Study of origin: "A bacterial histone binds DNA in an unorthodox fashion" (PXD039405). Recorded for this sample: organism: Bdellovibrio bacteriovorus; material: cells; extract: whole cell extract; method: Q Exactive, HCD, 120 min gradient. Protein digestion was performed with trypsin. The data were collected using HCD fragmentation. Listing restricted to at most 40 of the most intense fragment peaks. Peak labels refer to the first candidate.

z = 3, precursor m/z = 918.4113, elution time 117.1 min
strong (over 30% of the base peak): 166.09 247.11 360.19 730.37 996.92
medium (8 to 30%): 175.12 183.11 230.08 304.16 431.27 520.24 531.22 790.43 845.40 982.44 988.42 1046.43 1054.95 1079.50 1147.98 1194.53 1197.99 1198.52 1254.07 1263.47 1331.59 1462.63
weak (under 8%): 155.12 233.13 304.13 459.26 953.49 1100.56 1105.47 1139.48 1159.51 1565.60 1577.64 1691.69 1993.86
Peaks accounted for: y(1) +R 175.12, y(2) +E 304.16, y(4) +SE 520.24, y(6) +PI 730.37, y(7) +D 845.40, y(9) +SF 1079.50, y(10) +D 1194.53, y(11) +H 1331.59, y(12) +M 1462.63, y(14) +ND 1691.69, y(17) 2+ +PGF 996.92, y(20) 2+ +STN 1147.98, y(22) 2+ +LV 1254.07, b(2) +VM[+15.9949] 247.11, b(3) +L 360.19, b(4) +V 459.26, y(17)-NH3 2+ 988.42, b(2)-CH4SO 183.11, a(4) 431.27, int. PGFND 531.22
ID: VM[+15.9949]LVSTNPGFNDMHDSFDPISEER (99%)
Molecular formula: C117H177N31O42S2 | Theoretical neutral mass: 2752.2109 Da | Cleavages seen: 14 of 23 | Taxon: Bdellovibrio bacteriovorus | Neutral mass: 2752.212 Da | Order taken from the database: V1-M2, S5-N7, P8-F10, N11-D12, S16-F17, P19-I20, S21-E22